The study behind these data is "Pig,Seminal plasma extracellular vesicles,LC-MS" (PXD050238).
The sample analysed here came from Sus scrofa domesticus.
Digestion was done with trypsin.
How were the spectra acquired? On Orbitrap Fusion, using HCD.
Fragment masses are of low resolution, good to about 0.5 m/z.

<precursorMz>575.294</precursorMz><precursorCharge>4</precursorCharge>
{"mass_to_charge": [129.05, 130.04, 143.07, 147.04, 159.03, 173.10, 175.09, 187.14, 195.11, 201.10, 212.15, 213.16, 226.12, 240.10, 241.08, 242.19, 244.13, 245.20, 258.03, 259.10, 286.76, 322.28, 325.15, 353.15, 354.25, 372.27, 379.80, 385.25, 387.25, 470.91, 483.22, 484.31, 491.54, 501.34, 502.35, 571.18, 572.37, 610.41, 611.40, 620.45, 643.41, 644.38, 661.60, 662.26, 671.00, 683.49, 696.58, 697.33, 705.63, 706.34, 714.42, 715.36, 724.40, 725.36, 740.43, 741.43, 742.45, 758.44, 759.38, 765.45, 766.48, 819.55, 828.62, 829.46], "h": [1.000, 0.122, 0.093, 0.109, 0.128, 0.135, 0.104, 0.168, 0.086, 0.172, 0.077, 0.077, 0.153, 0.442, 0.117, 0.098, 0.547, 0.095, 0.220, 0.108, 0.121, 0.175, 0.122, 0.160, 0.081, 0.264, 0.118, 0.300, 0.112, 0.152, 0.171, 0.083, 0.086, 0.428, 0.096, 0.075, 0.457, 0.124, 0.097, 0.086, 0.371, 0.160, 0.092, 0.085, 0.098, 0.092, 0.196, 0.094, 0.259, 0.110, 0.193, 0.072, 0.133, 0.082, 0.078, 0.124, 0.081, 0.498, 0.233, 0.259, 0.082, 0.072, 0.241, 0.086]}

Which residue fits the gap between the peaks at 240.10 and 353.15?
A residue mass of 113.08, that of leucine or isoleucine (L/I), matches the observed gap of 113.05.

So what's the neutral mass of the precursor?
Taking the proton mass 1.00728 off the m/z and then multiplying by 4 gives 2297.147 Da.

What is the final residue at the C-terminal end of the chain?
Lysine, symbol K.

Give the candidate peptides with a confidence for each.
[Gln->pyro-Glu]-QQIKENKEEETSIDAAEKPK
Posterior probability: 0.99

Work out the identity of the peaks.
y1-H2O	129.05
y1	147.04
a2	212.15
y2-H2O	226.12
b2	240.10
y2	244.13
b3	353.15
y3	372.27
y4	501.34
y4 isotope	502.35
parent-H2O 4+	571.18
y5	572.37
b5	610.41
b10 2+	620.45
y6	643.41
y6 isotope	644.38
b11 2+	671.00
b6-H2O	706.34
b12 2+	714.42
b6	724.40
b6 isotope	725.36
y7-H2O	740.43
y7-NH3	741.43
y7	758.44
y7 isotope	759.38
b14-H2O 2+	819.55
b14 2+	828.62

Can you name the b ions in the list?
b2, b3, b5, b6, b10, b11, b12 and b14.